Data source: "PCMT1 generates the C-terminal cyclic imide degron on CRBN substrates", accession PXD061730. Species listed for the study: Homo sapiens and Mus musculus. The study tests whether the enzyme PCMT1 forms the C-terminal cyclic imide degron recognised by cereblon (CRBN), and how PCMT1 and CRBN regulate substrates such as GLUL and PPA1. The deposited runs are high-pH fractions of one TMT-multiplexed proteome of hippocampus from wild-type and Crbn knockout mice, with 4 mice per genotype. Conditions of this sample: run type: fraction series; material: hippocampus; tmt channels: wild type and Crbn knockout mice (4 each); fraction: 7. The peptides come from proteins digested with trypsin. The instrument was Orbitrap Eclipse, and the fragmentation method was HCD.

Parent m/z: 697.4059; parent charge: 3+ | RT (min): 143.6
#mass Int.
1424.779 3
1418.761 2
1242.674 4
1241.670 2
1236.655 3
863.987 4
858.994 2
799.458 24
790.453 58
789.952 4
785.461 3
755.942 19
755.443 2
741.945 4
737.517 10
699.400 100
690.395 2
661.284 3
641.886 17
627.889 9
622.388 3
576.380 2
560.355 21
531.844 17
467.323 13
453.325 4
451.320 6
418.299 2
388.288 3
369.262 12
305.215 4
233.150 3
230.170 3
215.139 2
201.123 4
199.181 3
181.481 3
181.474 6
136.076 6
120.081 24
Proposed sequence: (+304.21)-K(+304.21)PVEGYDISFLIT
Conf.: high, 99%
Alternative assignments: none close
Precursor error: +0.1 ppm
Intensity explained: 82%
Bonds covered: 9 of 12
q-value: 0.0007
Measured neutral mass: 2089.196 Da
Termini: one end was not made by the enzyme
Residues whose order the peaks leave open: P2-V3, F10-L11, I12-T13
Annotation:
233.150 y2
737.517 b1
369.262 b1(2+)
467.323 b3(2+)
531.844 b4(2+)
560.355 b5(2+)
641.886 b6(2+)
699.400 b7(2+)
755.942 b8(2+)
799.458 b9(2+)
215.139 y2-H2O
690.395 b7-H2O(2+)
790.453 b9-H2O(2+)
863.987 b10-H2O(2+)
201.123 int. IS
661.284 int. PVEGYD
120.081 F immonium
136.076 Y immonium
305.215 intact tag